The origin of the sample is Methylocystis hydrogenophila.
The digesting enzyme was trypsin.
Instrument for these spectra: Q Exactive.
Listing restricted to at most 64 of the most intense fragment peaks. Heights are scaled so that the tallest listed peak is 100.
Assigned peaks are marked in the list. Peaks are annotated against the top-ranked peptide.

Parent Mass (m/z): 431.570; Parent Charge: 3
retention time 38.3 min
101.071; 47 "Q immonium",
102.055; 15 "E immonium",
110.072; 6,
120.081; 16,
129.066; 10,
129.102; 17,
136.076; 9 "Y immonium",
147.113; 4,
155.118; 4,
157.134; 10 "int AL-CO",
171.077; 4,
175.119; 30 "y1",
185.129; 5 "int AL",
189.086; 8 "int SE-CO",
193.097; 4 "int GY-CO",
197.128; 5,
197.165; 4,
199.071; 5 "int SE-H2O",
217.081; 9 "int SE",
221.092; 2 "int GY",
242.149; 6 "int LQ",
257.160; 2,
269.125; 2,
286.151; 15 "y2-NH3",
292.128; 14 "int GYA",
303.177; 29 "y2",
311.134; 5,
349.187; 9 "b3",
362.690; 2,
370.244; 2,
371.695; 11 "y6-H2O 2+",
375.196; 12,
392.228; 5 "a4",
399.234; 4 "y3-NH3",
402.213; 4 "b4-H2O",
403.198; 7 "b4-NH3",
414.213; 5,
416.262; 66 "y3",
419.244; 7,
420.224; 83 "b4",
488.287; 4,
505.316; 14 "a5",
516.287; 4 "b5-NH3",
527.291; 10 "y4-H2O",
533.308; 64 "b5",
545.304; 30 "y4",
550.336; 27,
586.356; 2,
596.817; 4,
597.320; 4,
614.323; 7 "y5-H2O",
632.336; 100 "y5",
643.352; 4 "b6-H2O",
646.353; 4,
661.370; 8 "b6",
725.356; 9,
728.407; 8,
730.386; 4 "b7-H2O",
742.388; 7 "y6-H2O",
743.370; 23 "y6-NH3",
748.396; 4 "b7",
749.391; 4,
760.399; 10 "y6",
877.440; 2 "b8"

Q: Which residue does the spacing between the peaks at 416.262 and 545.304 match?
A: Observed difference: 129.042. Matching residue: glutamate (E). Residue mass: 129.043.

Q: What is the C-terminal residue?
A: That is arginine (R).

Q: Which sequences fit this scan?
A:
#1 KGYALQSELQR | almost certain, 99%

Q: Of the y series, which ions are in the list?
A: y1, y2, y3, y4, y5 and y6.

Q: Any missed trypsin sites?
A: Cleavage was missed after K1, for a total of 1.